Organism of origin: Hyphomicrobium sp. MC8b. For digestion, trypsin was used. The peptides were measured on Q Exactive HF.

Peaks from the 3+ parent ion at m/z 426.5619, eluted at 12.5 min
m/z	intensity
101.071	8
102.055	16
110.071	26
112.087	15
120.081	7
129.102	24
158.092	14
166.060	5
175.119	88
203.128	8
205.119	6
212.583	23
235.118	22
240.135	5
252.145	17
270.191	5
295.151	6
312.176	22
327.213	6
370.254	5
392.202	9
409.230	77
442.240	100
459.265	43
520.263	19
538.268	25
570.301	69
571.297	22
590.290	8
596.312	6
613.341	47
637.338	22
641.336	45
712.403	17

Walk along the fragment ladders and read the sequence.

The precursor at m/z 426.5619 with charge 3+ has a neutral mass of 1276.664 Da.

y ladder as read from the C-terminus, with water plus a proton (19.018) as the base:
y1 175.119: +156.101 = R
y2 312.176: +137.057 = H
y3 409.230: +97.054 = P
y4 538.268: +129.038 = E
y5 637.338: +99.070 = V
From the end of the y ladder to the whole peptide (MH+): 640.33 = unidentified residues

b ladder as read from the N-terminus, with a proton (1.007) as the base:
b2 270.191: +269.184 = a mass that would fit L/I + R
b3 327.213: +57.022 = G
b4 442.240: +115.027 = D
b5 570.301: +128.061 = Q
b6 641.336: +71.035 = A

What the steps support is {269.184}GDQAVEPHR; they leave the rest open.

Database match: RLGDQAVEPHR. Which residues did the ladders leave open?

269.184 Da is RL, whose residues add up to 269.185.
The peptide's calculated mass is 1276.664 Da.

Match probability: 0.99
Peak labels:
imm Q: 101.07
imm E: 102.06
imm H: 110.07
imm R-NH3: 112.09
y1-NH3: 158.09
y1: 175.12
y3^2: 205.12
PH internal: 235.12
b2: 270.19
y2-NH3: 295.15
y2: 312.18
b3: 327.21
y3-NH3: 392.20
y3: 409.23
b4: 442.24
y4-H2O: 520.26
y4: 538.27
b5: 570.30
a6: 613.34
y5: 637.34
b6: 641.34